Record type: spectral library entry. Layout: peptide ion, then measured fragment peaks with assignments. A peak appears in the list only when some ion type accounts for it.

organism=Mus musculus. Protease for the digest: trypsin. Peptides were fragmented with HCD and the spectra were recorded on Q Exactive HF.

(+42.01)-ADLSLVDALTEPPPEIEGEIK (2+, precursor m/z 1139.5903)
1. [147.112, 11] (y1)
2. [229.081, 10] (b2)
3. [260.197, 20] (y2)
4. [314.170, 36] (a3)
5. [324.155, 11] (b3-H2O)
6. [342.165, 126] (b3)
7. [411.186, 352] (b4-H2O)
8. [415.218, 34] (internal SLVD)
9. [421.207, 23] (internal EPPP)
10. [429.197, 187] (b4)
11. [437.238, 10] (internal PPEI)
12. [446.261, 35] (y4)
13. [524.271, 558] (b5-H2O)
14. [534.292, 31] (internal PPPEI)
15. [542.281, 280] (b5)
16. [566.281, 14] (internal PPEIE)
17. [575.302, 40] (y5)
18. [623.339, 14] (b6-H2O)
19. [641.349, 408] (b6)
20. [663.333, 51] (internal PPPEIE)
21. [688.387, 30] (y6)
22. [738.364, 20] (b7-H2O)
23. [756.376, 106] (b7)
24. [809.404, 16] (b8-H2O)
25. [827.413, 176] (b8)
26. [914.480, 65] (y8)
27. [940.496, 17] (b9)
28. [1011.533, 118] (y9)
29. [1023.536, 20] (b10-H2O)
30. [1090.577, 37] (y10-H2O)
31. [1108.587, 999] (y10)
32. [1219.620, 49] (y11-H2O)
33. [1237.628, 43] (y11)
34. [1338.677, 74] (y12)
35. [1451.763, 28] (y13)
36. [1522.806, 13] (y14)
37. [1637.827, 20] (y15)
Estimated probability: 0.99